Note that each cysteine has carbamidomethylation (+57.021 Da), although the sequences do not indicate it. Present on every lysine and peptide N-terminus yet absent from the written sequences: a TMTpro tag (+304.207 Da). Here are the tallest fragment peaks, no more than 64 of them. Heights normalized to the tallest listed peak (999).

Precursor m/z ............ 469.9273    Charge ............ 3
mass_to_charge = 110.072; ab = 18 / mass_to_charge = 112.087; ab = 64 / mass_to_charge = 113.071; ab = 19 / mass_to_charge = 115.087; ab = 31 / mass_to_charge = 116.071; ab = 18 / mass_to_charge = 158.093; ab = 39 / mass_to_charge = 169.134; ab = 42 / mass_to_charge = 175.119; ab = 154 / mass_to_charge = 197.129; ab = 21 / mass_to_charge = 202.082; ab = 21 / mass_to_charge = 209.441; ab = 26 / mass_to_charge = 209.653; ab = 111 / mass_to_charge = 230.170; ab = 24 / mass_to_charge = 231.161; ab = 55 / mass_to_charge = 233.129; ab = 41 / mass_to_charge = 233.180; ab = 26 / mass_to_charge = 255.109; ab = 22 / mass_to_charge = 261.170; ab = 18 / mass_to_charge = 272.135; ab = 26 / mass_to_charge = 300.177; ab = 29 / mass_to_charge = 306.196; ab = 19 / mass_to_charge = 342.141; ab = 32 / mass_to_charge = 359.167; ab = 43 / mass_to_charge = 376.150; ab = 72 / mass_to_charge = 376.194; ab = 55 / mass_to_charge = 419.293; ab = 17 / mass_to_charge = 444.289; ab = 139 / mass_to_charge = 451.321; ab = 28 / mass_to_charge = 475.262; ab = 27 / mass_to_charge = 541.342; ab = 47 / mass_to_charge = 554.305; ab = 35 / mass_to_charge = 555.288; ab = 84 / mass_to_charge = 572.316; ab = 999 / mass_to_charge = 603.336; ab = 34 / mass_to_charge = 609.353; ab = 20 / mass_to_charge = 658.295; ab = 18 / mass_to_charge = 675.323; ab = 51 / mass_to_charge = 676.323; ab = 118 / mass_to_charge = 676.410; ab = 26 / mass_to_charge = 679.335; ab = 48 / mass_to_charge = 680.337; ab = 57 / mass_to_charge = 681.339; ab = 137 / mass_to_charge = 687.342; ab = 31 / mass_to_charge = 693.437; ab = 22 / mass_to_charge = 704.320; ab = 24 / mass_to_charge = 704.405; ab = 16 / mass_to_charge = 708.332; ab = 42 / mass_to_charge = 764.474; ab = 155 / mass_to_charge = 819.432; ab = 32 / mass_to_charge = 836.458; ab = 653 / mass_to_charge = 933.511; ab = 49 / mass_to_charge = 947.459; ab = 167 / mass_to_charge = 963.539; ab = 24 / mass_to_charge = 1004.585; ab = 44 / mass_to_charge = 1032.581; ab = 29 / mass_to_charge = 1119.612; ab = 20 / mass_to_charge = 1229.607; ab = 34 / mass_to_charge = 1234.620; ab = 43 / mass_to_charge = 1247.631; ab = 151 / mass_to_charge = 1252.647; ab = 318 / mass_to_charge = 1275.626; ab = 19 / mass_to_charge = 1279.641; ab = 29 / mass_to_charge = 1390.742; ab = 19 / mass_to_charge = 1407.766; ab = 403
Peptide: RPYDPVSNR - secure
Modifications: only the fixed ones; Precursor error: +0.7 ppm; Bond coverage: 7 of 8; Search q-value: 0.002; Organism: Python bivittatus; Observed mass: 1406.760 Da; Order not shown by the fragments: P2-Y3
Fragment ions: 112.09 = imm(R-NH3); 158.09 = y1-NH3; 169.13 = internal-PV-CO; 175.12 = y1; 197.13 = internal-PV; 202.08 = internal-SN; 231.16 = b1++; 272.14 = y2-NH3; 359.17 = y3-NH3; 376.15 = internal-PYD; 376.19 = y3; 475.26 = y4; 541.34 = b2-NH3; 554.31 = y5-H2O; 555.29 = y5-NH3; 572.32 = y5; 687.34 = y6; 693.44 = a3; 704.41 = b3-NH3; 819.43 = b4-NH3; 836.46 = b4; 933.51 = b5; 947.46 = y8; 1004.59 = a6; 1032.58 = b6; 1119.61 = b7; 1407.77 = prec

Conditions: This sample is of Python bivittatus origin. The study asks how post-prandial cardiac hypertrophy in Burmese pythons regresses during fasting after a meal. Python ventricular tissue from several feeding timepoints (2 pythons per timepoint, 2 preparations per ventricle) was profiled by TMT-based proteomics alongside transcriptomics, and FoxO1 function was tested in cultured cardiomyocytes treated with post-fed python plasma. Sample details: material: heart ventricle tissue; mixed: pooled feeding timepoints (TMT multiplex). Proteins were cut into peptides with trypsin. The spectra were recorded on Q Exactive HF-X. The software merged each recognised isotope cluster into one peak at charge 1.